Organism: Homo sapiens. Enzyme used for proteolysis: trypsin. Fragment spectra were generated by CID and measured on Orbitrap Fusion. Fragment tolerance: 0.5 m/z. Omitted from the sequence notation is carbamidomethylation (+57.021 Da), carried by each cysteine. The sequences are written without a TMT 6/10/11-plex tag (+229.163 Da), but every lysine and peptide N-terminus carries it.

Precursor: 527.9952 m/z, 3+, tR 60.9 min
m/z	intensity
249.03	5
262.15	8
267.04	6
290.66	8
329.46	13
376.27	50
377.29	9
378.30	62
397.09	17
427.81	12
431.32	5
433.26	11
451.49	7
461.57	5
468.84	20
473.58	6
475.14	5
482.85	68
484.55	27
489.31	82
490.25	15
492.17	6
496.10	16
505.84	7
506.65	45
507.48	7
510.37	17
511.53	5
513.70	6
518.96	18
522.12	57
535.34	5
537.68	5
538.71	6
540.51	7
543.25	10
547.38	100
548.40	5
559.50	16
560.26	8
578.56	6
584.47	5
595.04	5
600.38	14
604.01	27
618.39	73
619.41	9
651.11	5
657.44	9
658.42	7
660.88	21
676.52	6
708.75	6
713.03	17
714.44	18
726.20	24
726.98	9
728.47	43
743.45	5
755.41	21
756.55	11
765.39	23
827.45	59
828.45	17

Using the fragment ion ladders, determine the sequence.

At charge 3+, a precursor m/z of 527.9952 gives a neutral mass of 1580.964 Da.

The y series goes from the C-terminus, and its starting value is water plus a proton (19.018):
y1 376.27: +357.25 = K(+229.16)
y2 489.31: +113.04 = L/I
y3 618.39: +129.08 = E
y4 755.41: +137.02 = H
The gap from the last y ion to the whole peptide (MH+) is 826.56, which corresponds to a gap that this step does not resolve

Stepping through the b ions from the N-terminus, beginning from a proton (1.007):
b? 543.25: +542.24 = a gap that this step does not resolve
b? 600.38: +57.13 = G
b? 728.47: +128.09 = Q
b? 827.45: +98.98 = V

Together the steps give (542.24 Da)GQVHELK, with each open stretch written as its mass. I and L are not distinguished.

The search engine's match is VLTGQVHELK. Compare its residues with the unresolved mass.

542.24 = (+229.16)-VLT (calculated 542.363)
Its calculated mass is 1580.966 Da, and the precursor gives 1580.964.

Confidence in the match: high
Ion assignments: 376.27 -> y1; 489.31 -> y2; 618.39 -> y3; 755.41 -> y4; 378.30 -> y4²⁺; 427.81 -> y5²⁺; 543.25 -> b3; 600.38 -> b4; 728.47 -> b5; 827.45 -> b6; 482.85 -> b7²⁺; 547.38 -> b8²⁺; 604.01 -> b9²⁺; 522.12 -> p-H2O³⁺; 377.29 -> y1 M+1; 490.25 -> y2 M+1; 619.41 -> y3 M+1; 756.55 -> y4 M+1; 828.45 -> b6 M+1